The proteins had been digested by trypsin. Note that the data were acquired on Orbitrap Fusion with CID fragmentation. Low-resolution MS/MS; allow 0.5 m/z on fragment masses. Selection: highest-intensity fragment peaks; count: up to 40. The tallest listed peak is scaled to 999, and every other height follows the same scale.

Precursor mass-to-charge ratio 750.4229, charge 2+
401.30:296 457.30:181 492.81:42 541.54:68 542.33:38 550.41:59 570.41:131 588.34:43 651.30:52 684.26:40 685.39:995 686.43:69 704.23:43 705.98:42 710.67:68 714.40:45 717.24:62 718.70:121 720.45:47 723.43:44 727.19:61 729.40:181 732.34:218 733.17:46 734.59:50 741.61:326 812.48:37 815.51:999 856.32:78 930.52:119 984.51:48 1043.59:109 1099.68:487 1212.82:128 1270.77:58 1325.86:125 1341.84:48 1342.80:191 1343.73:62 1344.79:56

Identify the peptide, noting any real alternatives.
[+229.1629]-GK[+42.0106]LDGNQDLIR
Match probability: 99%

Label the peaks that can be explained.
401.30: y3; 457.30: b2; 492.81: b7++; 550.41: b8++; 570.41: b3; 685.39: b4; 686.43: b4 isotope; 714.40: a5; 741.61: prec-H2O++; 815.51: y7; 930.52: y8; 984.51: b7; 1043.59: y9; 1099.68: b8; 1212.82: b9; 1325.86: b10

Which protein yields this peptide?
Isocitrate dehydrogenase [NADP], mitochondrial (IDH2, P48735), residues 383 to 393.

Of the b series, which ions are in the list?
b2, b3, b4, b7, b8, b9 and b10.

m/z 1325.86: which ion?
The identity of the m/z 1325.86 peak is b10: the first 10 residues (GKLDGNQDLI), charge 1+.

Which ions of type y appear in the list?
y3, y7, y8 and y9.